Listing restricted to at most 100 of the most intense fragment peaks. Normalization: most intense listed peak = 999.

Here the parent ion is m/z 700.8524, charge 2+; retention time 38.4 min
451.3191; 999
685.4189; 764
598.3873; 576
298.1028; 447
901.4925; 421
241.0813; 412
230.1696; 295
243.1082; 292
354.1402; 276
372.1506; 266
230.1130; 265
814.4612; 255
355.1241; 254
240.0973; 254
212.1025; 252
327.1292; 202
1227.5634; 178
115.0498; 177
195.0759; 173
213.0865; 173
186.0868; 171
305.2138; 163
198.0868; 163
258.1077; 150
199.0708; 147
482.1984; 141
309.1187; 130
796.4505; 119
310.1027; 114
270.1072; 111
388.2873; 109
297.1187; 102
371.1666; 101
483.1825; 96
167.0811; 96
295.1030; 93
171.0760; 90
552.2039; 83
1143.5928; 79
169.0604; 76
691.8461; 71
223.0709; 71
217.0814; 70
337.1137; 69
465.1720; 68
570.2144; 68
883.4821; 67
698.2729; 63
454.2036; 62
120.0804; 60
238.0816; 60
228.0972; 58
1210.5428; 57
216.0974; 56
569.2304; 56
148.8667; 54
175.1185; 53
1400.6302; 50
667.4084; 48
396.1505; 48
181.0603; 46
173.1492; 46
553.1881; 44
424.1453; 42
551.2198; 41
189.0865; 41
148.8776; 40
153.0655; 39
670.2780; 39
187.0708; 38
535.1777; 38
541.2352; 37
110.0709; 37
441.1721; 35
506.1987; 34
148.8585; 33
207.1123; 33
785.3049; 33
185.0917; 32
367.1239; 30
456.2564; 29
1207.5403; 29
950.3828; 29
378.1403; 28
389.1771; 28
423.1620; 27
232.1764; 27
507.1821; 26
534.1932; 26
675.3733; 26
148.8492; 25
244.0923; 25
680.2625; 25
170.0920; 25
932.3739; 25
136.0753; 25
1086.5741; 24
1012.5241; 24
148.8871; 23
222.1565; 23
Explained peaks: 115.0498 [internal GG], 120.0804 [immonium F], 169.0604 [internal EG-H2O], 186.0868 [internal GQ], 187.0708 [internal EG], 189.0865 [internal SE-CO], 198.0868 [internal QS-H2O], 199.0708 [internal SE-H2O], 216.0974 [internal QS], 217.0814 [internal SE], 230.1130 [a2], 240.0973 [b2-H2O], 241.0813 [b2-NH3], 243.1082 [internal GGQ], 244.0923 [internal EGG], 258.1077 [b2], 297.1187 [b3-H2O], 298.1028 [b3-NH3], 305.2138 [cleaved tag], 354.1402 [b4-H2O], 355.1241 [b4-NH3], 372.1506 [b4], 451.3191 [y1], 482.1984 [b5-H2O], 483.1825 [b5-NH3], 569.2304 [b6-H2O], 570.2144 [b6-NH3], 598.3873 [y2], 667.4084 [y3-H2O], 685.4189 [y3], 691.8461 [p-H2O++], 698.2729 [b7-H2O], 785.3049 [b8-H2O], 796.4505 [y4-H2O], 814.4612 [y4], 883.4821 [y5-H2O], 901.4925 [y5], 932.3739 [b9-H2O], 950.3828 [b9], 1012.5241 [y6-NH3], 1086.5741 [y7], 1143.5928 [y8]
Peptide call: QEGGQSESFK(tmtpro) (confidence 99%)
Modifications: a TMTpro tag on K10
Theoretical neutral mass: 1399.6904 Da
Intensity explained: 67%
Backbone bonds with an ion: 8 of 9
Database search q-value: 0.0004
Protein: Probable ATP-dependent RNA helicase DDX46 (Ddx46, Q569Z5)

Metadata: In terms of species, the sample is from Mus musculus. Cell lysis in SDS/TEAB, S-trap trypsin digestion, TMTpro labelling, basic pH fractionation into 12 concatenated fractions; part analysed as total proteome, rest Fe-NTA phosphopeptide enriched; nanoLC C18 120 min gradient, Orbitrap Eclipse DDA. For digestion, trypsin was used.